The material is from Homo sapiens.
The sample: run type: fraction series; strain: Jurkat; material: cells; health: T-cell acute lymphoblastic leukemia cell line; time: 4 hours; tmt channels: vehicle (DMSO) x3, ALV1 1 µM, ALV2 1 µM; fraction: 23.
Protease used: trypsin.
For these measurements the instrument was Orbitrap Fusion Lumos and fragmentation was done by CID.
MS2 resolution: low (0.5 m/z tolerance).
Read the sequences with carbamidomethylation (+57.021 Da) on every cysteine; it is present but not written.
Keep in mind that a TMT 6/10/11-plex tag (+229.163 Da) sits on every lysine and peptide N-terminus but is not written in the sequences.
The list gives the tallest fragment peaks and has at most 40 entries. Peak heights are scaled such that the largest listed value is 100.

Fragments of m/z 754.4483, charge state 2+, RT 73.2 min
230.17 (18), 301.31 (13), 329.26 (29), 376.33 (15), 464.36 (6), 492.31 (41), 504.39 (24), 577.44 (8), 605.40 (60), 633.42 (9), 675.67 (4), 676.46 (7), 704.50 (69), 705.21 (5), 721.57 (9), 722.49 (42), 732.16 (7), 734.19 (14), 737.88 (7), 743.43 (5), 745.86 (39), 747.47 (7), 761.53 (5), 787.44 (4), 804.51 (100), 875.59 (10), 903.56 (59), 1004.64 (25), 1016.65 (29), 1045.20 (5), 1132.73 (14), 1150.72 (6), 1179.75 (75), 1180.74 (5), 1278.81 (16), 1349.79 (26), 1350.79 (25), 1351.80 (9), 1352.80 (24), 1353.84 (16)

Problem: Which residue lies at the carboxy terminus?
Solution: That is lysine (K).

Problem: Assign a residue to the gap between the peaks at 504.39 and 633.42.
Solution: The step is 129.03; glutamate (E) has residue mass 129.04 and matches it.

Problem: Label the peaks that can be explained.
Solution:
376.33  y1 +K
504.39  y2 +Q
633.42  y3 +E
747.47  y4 +N
804.51  y5 +G
903.56  y6 +V
1016.65  y7 +L
1179.75  y8 +Y
329.26  b1 +V
492.31  b2 +Y
605.40  b3 +L
704.50  b4 +V
761.53  b5 +G
875.59  b6 +N
1004.64  b7 +E
1132.73  b8 +Q
787.44  y5-NH3
743.43  b5-H2O
301.31  a1
464.36  a2
577.44  a3
676.46  a4
745.86  p-H2O^2
1180.74  y8 M+1

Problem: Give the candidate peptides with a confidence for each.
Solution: VYLVGNEQK (near certain)

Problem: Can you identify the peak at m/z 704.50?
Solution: The ion b4 accounts for m/z 704.50: the first 4 residues (VYLV), charge 1+.

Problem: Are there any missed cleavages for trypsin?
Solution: Count: 0.

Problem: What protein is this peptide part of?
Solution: Isoform 3 of Regulator of G-protein signaling 14 (RGS14, O43566-5), residues 191 to 199; number of other genes with the same peptide: 1.